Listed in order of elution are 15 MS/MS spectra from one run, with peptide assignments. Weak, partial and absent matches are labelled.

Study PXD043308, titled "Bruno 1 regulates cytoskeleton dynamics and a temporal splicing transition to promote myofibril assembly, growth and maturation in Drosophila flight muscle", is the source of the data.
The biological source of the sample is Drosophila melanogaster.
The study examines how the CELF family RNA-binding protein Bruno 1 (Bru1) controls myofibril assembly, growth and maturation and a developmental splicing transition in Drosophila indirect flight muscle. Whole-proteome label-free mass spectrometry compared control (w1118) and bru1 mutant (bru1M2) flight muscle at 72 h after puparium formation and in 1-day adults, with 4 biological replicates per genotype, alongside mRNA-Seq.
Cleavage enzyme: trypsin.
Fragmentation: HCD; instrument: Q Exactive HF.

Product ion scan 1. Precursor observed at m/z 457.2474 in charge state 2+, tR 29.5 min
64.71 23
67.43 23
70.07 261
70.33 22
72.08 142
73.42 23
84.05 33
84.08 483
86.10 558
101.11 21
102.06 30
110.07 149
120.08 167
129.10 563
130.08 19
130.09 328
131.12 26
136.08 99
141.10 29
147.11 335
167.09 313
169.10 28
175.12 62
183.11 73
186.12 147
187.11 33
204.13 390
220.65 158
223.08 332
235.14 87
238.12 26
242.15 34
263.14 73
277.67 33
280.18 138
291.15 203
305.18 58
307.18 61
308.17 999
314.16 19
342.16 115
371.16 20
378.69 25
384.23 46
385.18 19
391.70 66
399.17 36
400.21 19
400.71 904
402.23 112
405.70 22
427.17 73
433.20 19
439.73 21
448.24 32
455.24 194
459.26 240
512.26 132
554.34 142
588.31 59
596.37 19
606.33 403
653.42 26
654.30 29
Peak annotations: 147.11 = y1, 204.13 = y2, 305.18 = y3, 402.23 = y4, 459.26 = y5, 606.33 = y6, 400.71 = y7++, 308.17 = b2, 455.24 = b3, 512.26 = b4, 129.10 = y1-H2O, 130.09 = y1-NH3, 186.12 = y2-H2O, 187.11 = y2-NH3, 384.23 = y4-H2O, 588.31 = y6-H2O, 391.70 = y7-H2O++, 280.18 = a2, 448.24 = parent-H2O++, 314.16 = int(H(+57.02)F-CO), 342.16 = int(H(+57.02)F), 70.07 = immonium P, 84.08 = immonium K-NH3, 86.10 = immonium L/I, 101.11 = immonium K, 110.07 = immonium H, 120.08 = immonium F
Candidate: IH(+57.02)FGPTGK (0.75); or anything else (0.25)

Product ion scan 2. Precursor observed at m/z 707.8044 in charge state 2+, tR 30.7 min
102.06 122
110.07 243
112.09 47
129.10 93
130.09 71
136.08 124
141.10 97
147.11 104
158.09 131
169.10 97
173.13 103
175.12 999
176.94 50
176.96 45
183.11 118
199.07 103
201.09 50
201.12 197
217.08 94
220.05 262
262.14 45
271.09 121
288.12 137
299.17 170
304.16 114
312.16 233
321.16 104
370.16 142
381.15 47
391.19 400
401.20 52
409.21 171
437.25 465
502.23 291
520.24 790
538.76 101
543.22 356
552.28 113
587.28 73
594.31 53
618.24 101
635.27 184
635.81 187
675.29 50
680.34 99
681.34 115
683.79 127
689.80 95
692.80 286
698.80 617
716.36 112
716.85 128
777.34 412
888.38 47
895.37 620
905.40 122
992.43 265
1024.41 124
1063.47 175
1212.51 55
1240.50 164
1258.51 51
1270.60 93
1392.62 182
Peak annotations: 175.12 = y1, 304.16 = y2, 391.19 = y3, 520.24 = y4, 635.27 = y5, 777.34 = y7, 905.40 = y8, 992.43 = y9, 1063.47 = y10, 201.12 = b2, 895.37 = b9, 1024.41 = b10, 1240.50 = b12, 158.09 = y1-NH3, 502.23 = y4-H2O, 618.24 = y5-NH3, 888.38 = y8-NH3, 183.11 = b2-H2O, 173.13 = a2, 698.80 = parent-H2O++, 199.07 = int(ES-H2O), 217.08 = int(ES), 102.06 = immonium E, 112.09 = immonium R-NH3
Candidate: LSEASQAADESER + a sodium ion in place of a proton (+21.982 Da) (site open) (0.90)

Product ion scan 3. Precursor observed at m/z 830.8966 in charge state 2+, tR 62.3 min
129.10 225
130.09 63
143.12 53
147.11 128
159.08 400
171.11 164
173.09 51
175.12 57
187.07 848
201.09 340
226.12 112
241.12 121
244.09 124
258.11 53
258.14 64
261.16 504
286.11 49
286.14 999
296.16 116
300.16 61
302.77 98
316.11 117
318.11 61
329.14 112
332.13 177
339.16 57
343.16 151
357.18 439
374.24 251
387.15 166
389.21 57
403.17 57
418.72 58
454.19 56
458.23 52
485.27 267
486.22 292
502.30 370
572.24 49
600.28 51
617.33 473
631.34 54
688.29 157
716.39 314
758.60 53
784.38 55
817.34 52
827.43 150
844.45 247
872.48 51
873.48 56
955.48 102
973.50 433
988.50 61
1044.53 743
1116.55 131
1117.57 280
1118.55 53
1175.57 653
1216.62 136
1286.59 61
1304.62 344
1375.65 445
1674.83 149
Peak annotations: 147.11 = y1, 261.16 = y2, 374.24 = y3, 502.30 = y4, 716.39 = y6, 844.45 = y7, 973.50 = y8, 1044.53 = y9, 1175.57 = y10, 1304.62 = y11, 1375.65 = y12, 187.07 = b2, 286.14 = b3, 357.18 = b4, 486.22 = b5, 688.29 = b7, 817.34 = b8, 129.10 = y1-H2O, 130.09 = y1-NH3, 485.27 = y4-NH3, 827.43 = y7-NH3, 955.48 = y8-H2O, 1286.59 = y11-H2O, 339.16 = b4-H2O, 159.08 = a2, 258.14 = a3, 458.23 = a5, 143.12 = int(AV-CO), 171.11 = int(AV), 173.09 = int(AE-CO), 201.09 = int(AE), 244.09 = int(DQ), 258.11 = int(EQ), 300.16 = int(VAE), 329.14 = int(AEQ), 332.13 = int(AEM), 343.16 = int(QVD), 403.17 = int(AEMA)
Candidate: DAVAEMAEQVDQLNK (0.99)
Calculated mass: 1659.7774 Da

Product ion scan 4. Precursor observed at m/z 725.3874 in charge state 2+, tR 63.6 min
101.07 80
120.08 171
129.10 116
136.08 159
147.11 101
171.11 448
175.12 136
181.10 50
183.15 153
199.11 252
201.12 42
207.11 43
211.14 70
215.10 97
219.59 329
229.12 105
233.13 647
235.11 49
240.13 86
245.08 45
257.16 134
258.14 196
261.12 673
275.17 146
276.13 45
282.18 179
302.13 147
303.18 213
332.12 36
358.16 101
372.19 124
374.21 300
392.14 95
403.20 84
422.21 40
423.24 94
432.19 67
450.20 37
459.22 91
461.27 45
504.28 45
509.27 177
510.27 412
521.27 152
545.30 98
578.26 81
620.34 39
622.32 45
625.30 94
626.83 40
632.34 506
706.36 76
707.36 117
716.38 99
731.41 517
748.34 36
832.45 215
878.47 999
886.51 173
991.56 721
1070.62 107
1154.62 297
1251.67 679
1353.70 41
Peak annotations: 175.12 = y1, 303.18 = y2, 545.30 = y4, 632.34 = y5, 731.41 = y6, 878.47 = y7, 991.56 = y8, 1154.62 = y9, 1251.67 = y10, 199.11 = b2, 459.22 = b4, 181.10 = b2-H2O, 171.11 = a2, 201.12 = int(SL), 233.13 = int(PY-CO), 261.12 = int(PY), 374.21 = int(PYL), 620.34 = int(PYLFV), 101.07 = immonium Q, 120.08 = immonium F, 136.08 = immonium Y
Candidate: PTPYLFVSLEQR (0.99)
Calculated mass: 1448.7664 Da

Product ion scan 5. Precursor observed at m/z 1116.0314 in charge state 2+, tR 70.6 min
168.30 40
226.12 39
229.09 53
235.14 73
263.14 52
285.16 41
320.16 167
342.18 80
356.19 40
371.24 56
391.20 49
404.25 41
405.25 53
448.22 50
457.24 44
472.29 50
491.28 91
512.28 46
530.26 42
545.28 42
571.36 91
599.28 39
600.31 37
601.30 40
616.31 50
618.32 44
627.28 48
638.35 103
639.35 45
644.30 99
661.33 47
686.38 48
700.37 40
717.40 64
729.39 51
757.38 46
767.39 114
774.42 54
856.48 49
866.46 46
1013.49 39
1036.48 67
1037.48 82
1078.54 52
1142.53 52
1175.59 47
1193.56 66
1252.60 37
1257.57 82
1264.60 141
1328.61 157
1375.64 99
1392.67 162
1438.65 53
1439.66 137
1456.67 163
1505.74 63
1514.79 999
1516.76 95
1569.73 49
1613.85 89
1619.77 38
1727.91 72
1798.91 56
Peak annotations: 404.25 = y4, 491.28 = y5, 638.35 = y6, 767.39 = y7, 866.46 = y8, 1013.49 = y9, 1142.53 = y10, 1257.57 = y11, 1328.61 = y12, 1456.67 = y13, 1569.73 = y14, 263.14 = b2, 320.16 = b3, 661.33 = b6, 774.42 = b7, 1078.54 = y10-CH4SO, 1193.56 = y11-CH4SO, 1264.60 = y12-CH4SO, 1438.65 = y13-H2O, 1439.66 = y13-NH3, 1505.74 = y14-CH4SO, 530.26 = b5-NH3, 644.30 = b6-NH3, 757.38 = b7-NH3, 235.14 = a2, 285.16 = int(GLN), 342.18 = int(LNN), 356.19 = int(NIQ), 448.22 = int(YGLN)
Candidate: VYGLNNIQADEM(+15.99)VEFSSGLK isolated at M+1 (0.90)
Calculated mass: 2229.0623 Da

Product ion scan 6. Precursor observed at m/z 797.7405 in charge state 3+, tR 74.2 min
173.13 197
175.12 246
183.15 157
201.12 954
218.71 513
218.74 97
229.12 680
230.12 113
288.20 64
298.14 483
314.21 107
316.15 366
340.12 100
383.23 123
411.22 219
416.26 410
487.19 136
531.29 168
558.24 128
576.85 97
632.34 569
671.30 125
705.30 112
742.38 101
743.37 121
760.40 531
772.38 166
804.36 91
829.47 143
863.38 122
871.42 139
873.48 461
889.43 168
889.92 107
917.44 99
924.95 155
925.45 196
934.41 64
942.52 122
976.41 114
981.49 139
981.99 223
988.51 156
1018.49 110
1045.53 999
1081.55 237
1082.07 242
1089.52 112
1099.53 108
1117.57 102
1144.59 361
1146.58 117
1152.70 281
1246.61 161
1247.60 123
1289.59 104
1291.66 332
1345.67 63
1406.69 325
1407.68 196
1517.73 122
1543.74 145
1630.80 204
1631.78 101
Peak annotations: 175.12 = y1, 288.20 = y2, 416.26 = y3, 531.29 = y4, 632.34 = y5, 760.40 = y6, 873.48 = y7, 988.51 = y8, 1045.53 = y9, 1144.59 = y10, 1291.66 = y11, 1406.69 = y12, 1543.74 = y13, 772.38 = y13++, 889.43 = y15++, 924.95 = y16++, 981.49 = y17++, 1081.55 = y19++, 229.12 = b2, 316.15 = b3, 1099.53 = b10, 1246.61 = b11, 1345.67 = b12, 1517.73 = b14, 1630.80 = b15, 742.38 = y6-H2O, 743.37 = y6-NH3, 298.14 = b3-H2O, 411.22 = b4-H2O, 871.42 = b16-NH3++, 201.12 = a2, 314.21 = int(SII), 340.12 = int(SHD), 487.19 = int(FSHD), 925.45 = y16++ 13C, 981.99 = y17++ 13C
Candidate: VESIIAFSHDFVGDLQTDQLR isolated at M+1 (0.99)
Calculated mass: 2389.1914 Da

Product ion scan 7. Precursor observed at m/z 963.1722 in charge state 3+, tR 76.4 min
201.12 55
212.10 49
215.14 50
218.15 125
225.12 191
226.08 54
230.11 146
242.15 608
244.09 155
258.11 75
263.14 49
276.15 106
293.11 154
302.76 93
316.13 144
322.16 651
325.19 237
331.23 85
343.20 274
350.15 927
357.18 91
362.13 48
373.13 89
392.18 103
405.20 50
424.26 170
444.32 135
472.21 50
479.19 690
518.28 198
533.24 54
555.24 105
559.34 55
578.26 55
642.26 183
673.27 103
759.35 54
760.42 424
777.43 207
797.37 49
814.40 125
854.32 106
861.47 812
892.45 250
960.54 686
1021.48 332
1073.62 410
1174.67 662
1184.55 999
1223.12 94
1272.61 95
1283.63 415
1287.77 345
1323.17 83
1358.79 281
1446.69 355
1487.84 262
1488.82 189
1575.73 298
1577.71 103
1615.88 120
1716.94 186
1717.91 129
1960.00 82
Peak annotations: 276.15 = y2, 405.20 = y3, 518.28 = y4, 1488.82 = y13, 1717.91 = y15, 242.15 = b2, 343.20 = b3, 814.40 = b7, 225.12 = b2-NH3, 325.19 = b3-H2O, 424.26 = b4-H2O, 797.37 = b7-NH3
Candidate: IQTVENELDQTQEALTLVTGK(+58.01)LEEK (0.35); or anything else (0.65)

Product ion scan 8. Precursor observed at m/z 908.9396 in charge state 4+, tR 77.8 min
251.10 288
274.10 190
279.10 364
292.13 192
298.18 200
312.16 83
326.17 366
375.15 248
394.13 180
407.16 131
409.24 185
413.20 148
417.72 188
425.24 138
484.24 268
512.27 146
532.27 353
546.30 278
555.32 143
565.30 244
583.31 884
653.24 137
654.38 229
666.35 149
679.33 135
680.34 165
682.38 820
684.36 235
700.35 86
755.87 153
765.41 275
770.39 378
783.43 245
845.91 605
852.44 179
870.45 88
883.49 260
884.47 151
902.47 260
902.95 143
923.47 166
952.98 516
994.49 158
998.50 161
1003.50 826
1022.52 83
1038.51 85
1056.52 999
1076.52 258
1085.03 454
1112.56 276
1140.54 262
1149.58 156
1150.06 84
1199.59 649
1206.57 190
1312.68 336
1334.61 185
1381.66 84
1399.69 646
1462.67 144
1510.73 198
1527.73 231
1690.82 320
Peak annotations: 409.24 = y3, 546.30 = y4, 770.39 = y6, 883.49 = y7, 998.50 = y8, 1112.56 = y9, 1199.59 = y10, 1312.68 = y11, 1399.69 = y12, 700.35 = y12++, 1690.82 = y14, 845.91 = y14++, 952.98 = y16++, 1003.50 = y17++, 1085.03 = y18++, 1206.57 = y20++, 312.16 = b3, 425.24 = b4, 512.27 = b5, 583.31 = b6, 682.38 = b7, 783.43 = b8, 870.45 = b9, 1056.52 = b11, 1334.61 = b13, 1462.67 = b14, 1510.73 = y13-NH3, 755.87 = y13-NH3++, 994.49 = y17-H2O++, 1076.52 = y18-NH3++, 1140.54 = y19-NH3++, 565.30 = b6-H2O, 765.41 = b8-H2O, 852.44 = b9-H2O, 923.47 = b10-H2O, 1038.51 = b11-H2O, 555.32 = a6, 654.38 = a7, 251.10 = int(DY-CO), 274.10 = int(SAD), 279.10 = int(DY), 292.13 = int(QY), 326.17 = int(PDL), 375.15 = int(TSAD), 394.13 = int(DYD), 407.16 = int(YDQ), 413.20 = int(PDLS), 484.24 = int(PDLSA)
Candidate: VPDLSAVTSADYDQYTTLYQSLSNDISHHYVK isolated at M+2 (0.95)
Calculated mass: 3629.7162 Da

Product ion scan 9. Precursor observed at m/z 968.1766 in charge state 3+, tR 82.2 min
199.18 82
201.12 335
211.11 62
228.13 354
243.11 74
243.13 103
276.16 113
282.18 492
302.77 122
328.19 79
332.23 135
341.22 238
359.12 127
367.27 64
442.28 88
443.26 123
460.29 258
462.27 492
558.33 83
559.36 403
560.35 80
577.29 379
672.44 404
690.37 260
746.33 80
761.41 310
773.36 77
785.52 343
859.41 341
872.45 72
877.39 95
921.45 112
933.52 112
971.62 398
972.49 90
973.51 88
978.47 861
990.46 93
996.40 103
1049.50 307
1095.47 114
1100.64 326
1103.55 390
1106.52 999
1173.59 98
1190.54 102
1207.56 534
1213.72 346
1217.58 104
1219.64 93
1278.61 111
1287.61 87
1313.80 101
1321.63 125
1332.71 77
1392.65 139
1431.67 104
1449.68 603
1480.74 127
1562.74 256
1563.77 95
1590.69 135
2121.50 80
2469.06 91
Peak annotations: 332.23 = y2, 460.29 = y3, 559.36 = y4, 672.44 = y5, 785.52 = y6, 971.62 = y7, 1100.64 = y8, 1213.72 = y9, 282.18 = b3, 558.33 = b5, 859.41 = b8, 972.49 = b9, 1103.55 = b10, 1217.58 = b11, 1590.69 = b14, 443.26 = y3-NH3, 341.22 = int(LVQ), 359.12 = int(NED)
Candidate: IPALYEGDLMNEDEVLEWLLVQK(+57.02)K (0.35); or anything else (0.65)

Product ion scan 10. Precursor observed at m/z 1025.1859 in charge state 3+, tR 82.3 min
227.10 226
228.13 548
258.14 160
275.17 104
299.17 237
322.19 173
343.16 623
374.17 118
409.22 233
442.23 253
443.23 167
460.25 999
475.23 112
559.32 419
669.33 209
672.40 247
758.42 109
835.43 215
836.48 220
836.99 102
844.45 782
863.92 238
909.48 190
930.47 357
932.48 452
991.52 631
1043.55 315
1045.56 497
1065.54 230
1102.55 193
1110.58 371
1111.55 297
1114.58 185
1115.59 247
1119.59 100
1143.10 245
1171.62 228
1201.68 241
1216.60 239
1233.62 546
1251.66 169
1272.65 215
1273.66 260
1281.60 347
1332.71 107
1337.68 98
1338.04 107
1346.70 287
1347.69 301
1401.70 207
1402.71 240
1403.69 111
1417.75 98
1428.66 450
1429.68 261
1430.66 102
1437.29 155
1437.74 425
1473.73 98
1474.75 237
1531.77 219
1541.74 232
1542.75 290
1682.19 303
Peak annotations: 275.17 = y2, 460.25 = y4, 559.32 = y5, 672.40 = y6, 844.45 = y8, 991.52 = y9, 1119.59 = y10, 1233.62 = y11, 1346.70 = y12, 1417.75 = y13, 1531.77 = y14, 322.19 = b3, 409.22 = b4, 835.43 = b8, 1065.54 = b10, 1281.60 = b12, 1428.66 = b13, 1541.74 = b14, 863.92 = b16++, 258.14 = y2-NH3, 443.23 = y4-NH3, 1102.55 = y10-NH3, 1216.60 = y11-NH3, 227.10 = int(PE), 228.13 = int(IN), 299.17 = int(INA), 1347.69 = y12 13C, 1542.75 = b14 13C
Candidate: ALHSPESLTESEFINALNQFGDIVGQQK isolated at M+1 (0.99)
Calculated mass: 3071.5200 Da

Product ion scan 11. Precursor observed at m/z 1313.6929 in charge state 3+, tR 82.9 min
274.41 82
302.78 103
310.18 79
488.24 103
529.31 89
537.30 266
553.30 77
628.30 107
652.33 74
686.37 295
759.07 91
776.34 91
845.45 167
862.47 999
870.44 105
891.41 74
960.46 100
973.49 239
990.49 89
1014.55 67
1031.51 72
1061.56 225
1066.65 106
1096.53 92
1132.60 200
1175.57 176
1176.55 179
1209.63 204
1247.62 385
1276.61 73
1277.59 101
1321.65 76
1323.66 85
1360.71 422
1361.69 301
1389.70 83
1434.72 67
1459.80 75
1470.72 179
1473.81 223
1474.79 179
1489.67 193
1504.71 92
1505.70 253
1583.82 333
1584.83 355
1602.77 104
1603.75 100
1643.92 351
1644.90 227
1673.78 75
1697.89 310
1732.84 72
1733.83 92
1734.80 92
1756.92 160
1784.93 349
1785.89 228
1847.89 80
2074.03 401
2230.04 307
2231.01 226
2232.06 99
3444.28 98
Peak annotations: 310.18 = y2, 537.30 = y5, 652.33 = y6, 862.47 = y8, 1061.56 = y10, 1132.60 = y11, 1247.62 = y12, 1360.71 = y13, 1473.81 = y14, 1643.92 = y16, 686.37 = b6, 870.44 = b8, 1096.53 = b10, 1209.63 = b11, 1323.66 = b12, 1470.72 = b13, 1583.82 = b14, 1697.89 = b15, 1784.93 = b16, 845.45 = y8-NH3, 973.49 = y9-NH3, 553.30 = int(PLDAGV), 1584.83 = b14 13C
Candidate: DGMLLRPSPEINFINSPNGQIGLIIDAAQPLDAGVYK isolated at M+2 (0.65); or DGMLLRPSPEINFINSPN(+0.98)GQIGLIIDAAQPLDAGVYK isolated at M+1 (0.20); or DGMLLRPSPEINFIN(+0.98)SPNGQIGLIIDAAQPLDAGVYK isolated at M+1 (0.10)

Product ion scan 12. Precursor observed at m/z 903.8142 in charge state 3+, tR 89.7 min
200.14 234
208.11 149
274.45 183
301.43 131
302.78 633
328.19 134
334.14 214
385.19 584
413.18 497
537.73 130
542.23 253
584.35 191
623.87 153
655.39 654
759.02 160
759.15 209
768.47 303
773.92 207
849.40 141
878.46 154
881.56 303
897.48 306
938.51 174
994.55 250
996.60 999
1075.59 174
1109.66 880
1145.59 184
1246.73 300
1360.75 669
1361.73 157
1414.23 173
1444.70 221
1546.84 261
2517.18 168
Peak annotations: 584.35 = y5, 655.39 = y6, 768.47 = y7, 881.56 = y8, 996.60 = y9, 1109.66 = y10, 1246.73 = y11, 623.87 = y11++, 1360.75 = y12, 1546.84 = y13, 773.92 = y13++, 1075.59 = y18++, 208.11 = b2-H2O, 413.18 = b4-NH3, 542.23 = b5-NH3, 1444.70 = b12-H2O, 897.48 = parent-H2O+++, 328.19 = int(LDV), 334.14 = int(GFE)
Candidate: QPGFEYLDVLWNHIDLIANVPVR isolated at M+1 (0.90)
Calculated mass: 2707.4122 Da

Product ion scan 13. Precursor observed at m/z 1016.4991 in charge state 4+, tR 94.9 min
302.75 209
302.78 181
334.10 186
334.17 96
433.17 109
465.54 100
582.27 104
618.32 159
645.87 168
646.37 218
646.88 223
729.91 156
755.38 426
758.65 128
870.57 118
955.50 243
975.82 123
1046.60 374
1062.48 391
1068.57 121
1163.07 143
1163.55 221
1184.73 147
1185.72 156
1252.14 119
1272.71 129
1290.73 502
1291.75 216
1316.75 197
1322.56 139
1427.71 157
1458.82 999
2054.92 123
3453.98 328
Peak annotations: 618.32 = y5, 755.38 = y6, 955.50 = y8, 1068.57 = y9, 1163.07 = y19++, 433.17 = b4
Candidate: AVM(+15.99)DAQEFIDATLNTVHYWGDLDLEQISLHTNLDR isolated at M+3 (0.40); or AVM(+15.99)DAQEFIDATLN(+0.98)TVHYWGDLDLEQISLHTNLDR isolated at M+2 (0.10); or AVM(+15.99)DAQEFIDATLNTVHYWGDLDLEQ(+0.98)ISLHTNLDR isolated at M+2 (0.05); or anything else (0.45)

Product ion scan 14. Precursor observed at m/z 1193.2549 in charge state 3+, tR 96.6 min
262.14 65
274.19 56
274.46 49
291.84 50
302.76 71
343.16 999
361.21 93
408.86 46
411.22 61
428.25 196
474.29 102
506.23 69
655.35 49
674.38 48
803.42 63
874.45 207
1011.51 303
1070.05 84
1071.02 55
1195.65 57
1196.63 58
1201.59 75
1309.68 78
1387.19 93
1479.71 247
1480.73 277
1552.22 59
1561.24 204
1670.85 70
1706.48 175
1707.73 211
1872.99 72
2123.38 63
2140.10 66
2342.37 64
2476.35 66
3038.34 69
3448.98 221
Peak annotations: 262.14 = y2, 361.21 = y3, 474.29 = y4, 674.38 = y6, 803.42 = y7, 874.45 = y8, 1011.51 = y9, 1195.65 = y11, 1309.68 = y12, 655.35 = y12++, 1670.85 = y15, 1872.99 = y17, 1070.05 = y19++, 1479.71 = y26++, 1561.24 = y27++, 343.16 = b3, 1552.22 = b27++
Candidate: INDIYGEIEEYVHETTTFINALHAEAEIVDK isolated at M+1 (0.99)
Calculated mass: 3575.7308 Da

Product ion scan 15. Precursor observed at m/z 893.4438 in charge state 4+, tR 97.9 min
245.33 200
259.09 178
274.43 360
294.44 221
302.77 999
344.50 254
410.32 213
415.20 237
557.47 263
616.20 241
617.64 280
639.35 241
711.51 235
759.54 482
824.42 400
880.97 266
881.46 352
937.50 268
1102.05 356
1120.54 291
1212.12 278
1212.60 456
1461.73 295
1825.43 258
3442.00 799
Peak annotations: 639.35 = y5, 1120.54 = y9, 1461.73 = y12, 824.42 = y13++, 880.97 = y14++, 937.50 = y15++, 1102.05 = y18++, 1212.12 = y20++, 415.20 = int(IWD)
Candidate: EVQQNFAESLGYAEEIIWDLLSHEQHDVLR isolated at M+2 (0.85); or anything else (0.15)
Calculated mass: 3567.7270 Da